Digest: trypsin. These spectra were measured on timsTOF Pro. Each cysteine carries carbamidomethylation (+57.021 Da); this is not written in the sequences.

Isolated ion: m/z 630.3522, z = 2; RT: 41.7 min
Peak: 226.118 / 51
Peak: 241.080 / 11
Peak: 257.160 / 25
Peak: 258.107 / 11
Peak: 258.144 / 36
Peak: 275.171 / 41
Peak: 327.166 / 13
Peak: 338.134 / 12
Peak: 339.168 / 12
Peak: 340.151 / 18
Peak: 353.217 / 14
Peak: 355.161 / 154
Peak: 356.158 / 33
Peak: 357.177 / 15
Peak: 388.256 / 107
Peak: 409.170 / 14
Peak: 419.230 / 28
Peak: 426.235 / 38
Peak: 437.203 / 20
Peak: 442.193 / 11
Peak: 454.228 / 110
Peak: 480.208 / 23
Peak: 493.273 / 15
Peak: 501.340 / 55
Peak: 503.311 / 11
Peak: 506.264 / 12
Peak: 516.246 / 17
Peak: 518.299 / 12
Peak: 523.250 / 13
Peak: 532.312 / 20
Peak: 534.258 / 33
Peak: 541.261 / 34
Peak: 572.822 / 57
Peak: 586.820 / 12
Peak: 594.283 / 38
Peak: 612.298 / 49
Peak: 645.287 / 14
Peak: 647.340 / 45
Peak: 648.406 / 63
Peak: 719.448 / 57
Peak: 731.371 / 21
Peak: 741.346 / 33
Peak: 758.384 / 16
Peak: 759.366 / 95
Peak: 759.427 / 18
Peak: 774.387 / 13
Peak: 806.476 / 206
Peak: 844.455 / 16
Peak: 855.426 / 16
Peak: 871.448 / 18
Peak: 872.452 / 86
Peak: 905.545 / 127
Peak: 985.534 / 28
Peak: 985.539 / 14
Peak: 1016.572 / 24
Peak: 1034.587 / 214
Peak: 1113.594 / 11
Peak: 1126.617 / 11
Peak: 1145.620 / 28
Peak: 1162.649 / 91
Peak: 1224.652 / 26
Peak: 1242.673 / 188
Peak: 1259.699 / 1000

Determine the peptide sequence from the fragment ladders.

With m/z 630.3522 and charge 2+, the precursor has a neutral mass of 1258.690 Da.

Series: y; read from: C-terminus; start: water plus a proton (19.018):
y2 275.171: +256.153 = a gap that could be K + Q
y3 388.256: +113.085 = L/I
y4 501.340: +113.084 = L/I
y5 648.406: +147.066 = F
y6 719.448: +71.042 = A
y7 806.476: +87.028 = S
y8 905.545: +99.069 = V
y9 1034.587: +129.042 = E
y10 1162.649: +128.062 = Q
Delta (MH+ - last y): 97.05 = P

b series, N-terminal end first, starting from the mass of a proton (1.007):
b2 226.118: +225.111 = a gap that could be P + Q
b3 355.161: +129.043 = E
b4 454.228: +99.067 = V
b5 541.261: +87.033 = S
b6 612.298: +71.037 = A
b7 759.366: +147.068 = F
b8 872.452: +113.086 = L/I
b9 985.534: +113.082 = L/I
b10 1113.594: +128.060 = Q
Last b ion to MH+ minus water: 128.09 = K

We match the spectrum to PQEVSAFILQK, calculated mass 1258.692 Da. These steps cannot tell L from I.

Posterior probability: 0.99
Marked peaks:
mz,ion
226.118,b2
257.160,y2-H2O
258.107,internal QE
258.144,y2-NH3
275.171,y2
327.166,a3
338.134,b3-NH3
339.168,internal QEV-H2O
355.161,b3
357.177,internal QEV
388.256,y3
419.230,internal SAFI
426.235,a4
437.203,b4-NH3
454.228,b4
501.340,y4
523.250,b5-H2O
541.261,b5
572.822,y10-H2O 2+
594.283,b6-H2O
612.298,b6
648.406,y5
719.448,y6
731.371,a7
759.366,b7
806.476,y7
844.455,a8
855.426,b8-NH3
872.452,b8
905.545,y8
985.534,b9
1016.572,y9-H2O
1034.587,y9
1113.594,b10
1145.620,y10-NH3
1162.649,y10
1259.699,precursor